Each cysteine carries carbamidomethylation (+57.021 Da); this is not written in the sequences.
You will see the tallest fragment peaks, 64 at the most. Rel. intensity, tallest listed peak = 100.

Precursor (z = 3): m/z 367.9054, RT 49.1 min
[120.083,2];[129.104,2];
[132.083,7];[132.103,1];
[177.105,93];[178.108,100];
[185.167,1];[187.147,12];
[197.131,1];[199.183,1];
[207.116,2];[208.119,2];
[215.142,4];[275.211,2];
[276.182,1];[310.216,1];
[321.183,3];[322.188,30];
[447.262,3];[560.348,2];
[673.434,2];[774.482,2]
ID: TLLTLLGDKK (confidence 0.90)
Modified residues: none | Calculated mass: 1100.6805 Da | Mass error: +12.6 ppm | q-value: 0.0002 | Order not fixed by the main ion series: T1-L2, G7-D8
Ion assignments: 275.211 = y2 | 447.262 = y4 | 560.348 = y5 | 673.434 = y6 | 774.482 = y7 | 215.142 = b2 | 129.104 = y1-H2O | 197.131 = b2-H2O | 310.216 = b3-H2O | 187.147 = a2

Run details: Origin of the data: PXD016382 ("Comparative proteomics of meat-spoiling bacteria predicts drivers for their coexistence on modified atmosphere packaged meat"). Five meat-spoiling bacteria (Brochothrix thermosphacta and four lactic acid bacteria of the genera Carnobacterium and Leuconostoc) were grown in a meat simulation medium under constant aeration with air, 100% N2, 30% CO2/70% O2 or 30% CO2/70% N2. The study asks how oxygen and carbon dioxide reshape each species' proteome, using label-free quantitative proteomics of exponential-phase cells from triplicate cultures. Conditions of this sample: material: bacterial cells; medium: meat simulation medium; time: exponential growth phase. The protein sample was treated with trypsin for digestion. Precursors were fragmented using HCD; instrument: Q Exactive HF-X.